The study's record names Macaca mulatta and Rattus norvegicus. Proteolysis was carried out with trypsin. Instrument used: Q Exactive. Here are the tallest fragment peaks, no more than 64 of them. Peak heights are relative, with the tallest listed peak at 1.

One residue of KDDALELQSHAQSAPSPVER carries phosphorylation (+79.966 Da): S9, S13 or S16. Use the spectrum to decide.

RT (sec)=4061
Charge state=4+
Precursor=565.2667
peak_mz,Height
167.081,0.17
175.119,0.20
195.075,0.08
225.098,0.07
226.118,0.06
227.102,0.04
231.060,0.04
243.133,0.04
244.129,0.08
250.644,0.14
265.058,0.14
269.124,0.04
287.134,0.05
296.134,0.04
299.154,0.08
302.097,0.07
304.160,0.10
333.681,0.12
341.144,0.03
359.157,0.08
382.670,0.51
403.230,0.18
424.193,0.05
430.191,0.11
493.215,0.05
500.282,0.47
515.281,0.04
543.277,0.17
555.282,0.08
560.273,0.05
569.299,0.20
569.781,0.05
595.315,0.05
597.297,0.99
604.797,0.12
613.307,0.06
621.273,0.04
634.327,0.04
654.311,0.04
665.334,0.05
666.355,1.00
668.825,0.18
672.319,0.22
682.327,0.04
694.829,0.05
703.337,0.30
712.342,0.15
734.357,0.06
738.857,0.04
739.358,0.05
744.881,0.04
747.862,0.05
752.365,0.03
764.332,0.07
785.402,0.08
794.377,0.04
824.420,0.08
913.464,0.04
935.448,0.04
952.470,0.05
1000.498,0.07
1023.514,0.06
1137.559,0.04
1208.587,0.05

S16 fits y6²⁺ at 382.670, b13²⁺ at 712.342 and y6 at 764.332; the alternative, S13, fails to. y6²⁺ at 382.670, b12²⁺ at 668.825 and b13²⁺ at 712.342 can be matched with the modification on S16, but not with it on S9. The site of modification is S16; the peptide is KDDALELQSHAQSAPS(ph)PVER.

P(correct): 99%
Peak identities:
mz,ion
175.12,y1
225.10,internal SH
226.12,b2-H2O
227.10,b2-NH3
231.06,internal DD
243.13,internal LE
244.13,b2
250.64,y4²⁺
265.06,internal PS(ph)
287.13,y2-NH3
296.13,internal SHA
302.10,internal DDA
304.16,y2
333.68,y6-H3PO4²⁺
341.14,b3-H2O
359.16,b3
382.67,y6²⁺
403.23,y3
424.19,internal QSHA
430.19,b4
500.28,y4
515.28,a5
543.28,b5
560.27,b10-H2O²⁺
569.30,y5-H3PO4
604.80,b11²⁺
621.27,y11-NH3²⁺
654.31,b6-H2O
666.36,y6-H3PO4
668.83,b12²⁺
672.32,b6
703.34,b13-H2O²⁺
712.34,b13²⁺
738.86,b14-H2O²⁺
739.36,b14-H2O²⁺+i
744.88,y14-H3PO4²⁺
747.86,b14²⁺
764.33,y6
785.40,b7
824.42,y8-H3PO4
913.46,b8
1000.50,b9
1023.51,y10-H3PO4
1137.56,b10
1208.59,b11